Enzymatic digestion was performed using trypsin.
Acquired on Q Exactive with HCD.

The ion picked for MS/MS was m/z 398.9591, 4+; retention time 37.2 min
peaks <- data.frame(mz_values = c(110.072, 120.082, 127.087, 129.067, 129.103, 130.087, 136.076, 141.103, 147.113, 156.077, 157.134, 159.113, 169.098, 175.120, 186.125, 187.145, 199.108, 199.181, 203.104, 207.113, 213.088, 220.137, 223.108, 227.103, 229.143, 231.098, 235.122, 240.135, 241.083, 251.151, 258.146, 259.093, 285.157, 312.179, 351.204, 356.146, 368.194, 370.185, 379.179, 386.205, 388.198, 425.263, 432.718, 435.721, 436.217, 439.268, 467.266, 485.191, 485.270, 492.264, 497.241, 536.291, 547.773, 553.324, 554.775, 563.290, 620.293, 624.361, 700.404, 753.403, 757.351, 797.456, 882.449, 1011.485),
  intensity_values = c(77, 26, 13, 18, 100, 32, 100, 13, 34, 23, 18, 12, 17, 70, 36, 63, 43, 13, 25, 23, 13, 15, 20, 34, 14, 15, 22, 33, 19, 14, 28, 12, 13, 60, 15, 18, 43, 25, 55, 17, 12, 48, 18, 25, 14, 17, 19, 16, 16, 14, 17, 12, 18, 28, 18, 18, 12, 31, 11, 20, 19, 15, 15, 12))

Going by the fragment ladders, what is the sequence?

Neutral mass 1591.807 Da (precursor m/z 398.9591, 4+).

From the C-terminus, the y series, with water plus one proton (19.018) as its origin:
y1 175.120: +156.102 = R
y2 312.179: +137.059 = H
y3 425.263: +113.084 = L/I
y4 553.324: +128.061 = Q
y5 624.361: +71.037 = A
y6 753.403: +129.042 = E
y7 882.449: +129.046 = E
y8 1011.485: +129.036 = E
MH+ minus the last y ion: 581.33 = a gap, left open

Starting from a proton (1.007), the b series reads from the N-terminus:
b2 258.146: +257.139 = possibly E + K, or R + T
b(n) 386.205: +128.059 = possibly Q, or A + G
b(n) 485.270: +99.065 = V

Given the precursor mass, the b ion at 485.270 and the y ion at 1011.485 break bonds that are 97.07 apart: P

These steps get as far as <257.139><128.059>VPEEEAQLHR, leaving the gaps open. Each L may be isoleucine.

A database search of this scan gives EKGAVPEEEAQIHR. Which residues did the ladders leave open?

- EK: calculated 257.138, observed 257.139
- GA: calculated 128.059, observed 128.059
Total: 1591.795 Da calculated, 1591.807 Da from the precursor.

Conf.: almost certain, 99%
Peaks accounted for: 110.072 is imm H; 175.120 is y_1; 312.179 is y_2; 425.263 is y_3; 368.194 is b_4-H2O; 240.135 is b_2-H2O; 624.361 is y_5; 258.146 is b_2; 553.324 is y_4; 370.185 is y_9^3; 753.403 is y_6; 467.266 is b_5-H2O; 356.146 is internal-PEE; 432.718 is y_7-H2O^2; 554.775 is y_9^2; 497.241 is y_8-H2O^2; 386.205 is b_4; 485.270 is b_5; 485.191 is internal-PEEE; 882.449 is y_7; 1011.485 is y_8; 536.291 is y_4-NH3